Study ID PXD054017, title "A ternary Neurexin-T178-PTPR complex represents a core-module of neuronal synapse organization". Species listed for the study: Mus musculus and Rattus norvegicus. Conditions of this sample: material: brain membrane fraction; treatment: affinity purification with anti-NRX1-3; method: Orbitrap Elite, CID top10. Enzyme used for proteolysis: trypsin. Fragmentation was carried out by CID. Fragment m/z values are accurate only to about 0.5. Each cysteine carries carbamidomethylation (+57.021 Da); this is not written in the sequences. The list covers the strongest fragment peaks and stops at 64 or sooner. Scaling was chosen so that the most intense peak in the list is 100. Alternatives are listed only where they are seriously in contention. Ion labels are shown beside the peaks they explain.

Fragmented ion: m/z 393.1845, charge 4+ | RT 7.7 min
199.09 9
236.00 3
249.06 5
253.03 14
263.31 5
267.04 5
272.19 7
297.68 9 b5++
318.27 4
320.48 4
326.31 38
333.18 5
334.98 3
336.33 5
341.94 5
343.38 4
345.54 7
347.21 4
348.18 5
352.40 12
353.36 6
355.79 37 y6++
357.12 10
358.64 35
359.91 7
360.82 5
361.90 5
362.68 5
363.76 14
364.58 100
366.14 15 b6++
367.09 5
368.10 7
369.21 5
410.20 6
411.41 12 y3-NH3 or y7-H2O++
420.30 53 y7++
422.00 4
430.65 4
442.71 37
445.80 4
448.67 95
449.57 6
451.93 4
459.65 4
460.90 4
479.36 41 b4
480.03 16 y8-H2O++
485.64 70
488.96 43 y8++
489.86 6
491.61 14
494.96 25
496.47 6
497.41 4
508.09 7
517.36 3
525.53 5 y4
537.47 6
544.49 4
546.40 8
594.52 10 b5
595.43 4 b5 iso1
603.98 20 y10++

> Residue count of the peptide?
Peptide length = 13 residues.

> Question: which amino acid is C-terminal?
Arginine [R].

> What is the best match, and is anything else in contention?
PEHDDHEGQPRPR 99%

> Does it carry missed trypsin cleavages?
Count: 0.